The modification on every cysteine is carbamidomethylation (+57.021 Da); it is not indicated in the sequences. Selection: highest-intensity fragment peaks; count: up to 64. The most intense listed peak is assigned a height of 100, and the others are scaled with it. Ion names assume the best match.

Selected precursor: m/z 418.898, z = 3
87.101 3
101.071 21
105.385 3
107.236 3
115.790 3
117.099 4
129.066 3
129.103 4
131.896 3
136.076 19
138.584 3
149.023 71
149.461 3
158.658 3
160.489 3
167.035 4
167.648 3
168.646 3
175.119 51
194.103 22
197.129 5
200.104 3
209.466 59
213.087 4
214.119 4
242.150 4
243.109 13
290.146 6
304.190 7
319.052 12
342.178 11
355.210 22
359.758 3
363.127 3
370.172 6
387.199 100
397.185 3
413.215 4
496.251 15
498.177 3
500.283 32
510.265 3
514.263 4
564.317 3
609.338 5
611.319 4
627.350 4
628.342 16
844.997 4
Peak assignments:
- 175.119: y1
- 290.146: y2
- 387.199: y3
- 194.103: y3^2+
- 500.283: y4
- 628.342: y5
- 214.119: b2
- 342.178: b3
- 413.215: b4
- 514.263: b5
- 627.350: b6
- 370.172: y3-17
- 611.319: y5-17
- 496.251: b5-18
- 609.338: b6-18
- 200.104: int. QA
- 213.087: int. PD
- 242.150: int. LQ
- 243.109: int. NQ
- 101.071: imm(Q)
Peptide call: VNQATLQIPDR (confidence 99%)
Calculated monoisotopic mass: 1253.6728 Da
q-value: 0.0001
Measured neutral mass: 1253.672 Da

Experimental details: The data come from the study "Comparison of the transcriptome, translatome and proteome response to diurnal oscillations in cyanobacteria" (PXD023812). The analysed material came from Synechocystis sp. PCC 6803 substr. GT-I. Bead-beating lysis in 8 M urea/TEAB, DTT/CAA reduction-alkylation, Lys-C then trypsin digestion, C18 Sep-Pak cleanup; nanoLC on 50 cm C18 column, 90 min gradient, Q Exactive HF data-dependent Top 8 acquisition. Sample details: strain: PCC 6803 substrain GT-I; material: cells; medium: BG-11; setting: turbidostat photobioreactor, artificial day-night light regime, 7% CO2. Enzymatic digestion was performed using trypsin. Instrument = Q Exactive HF; fragmentation = HCD.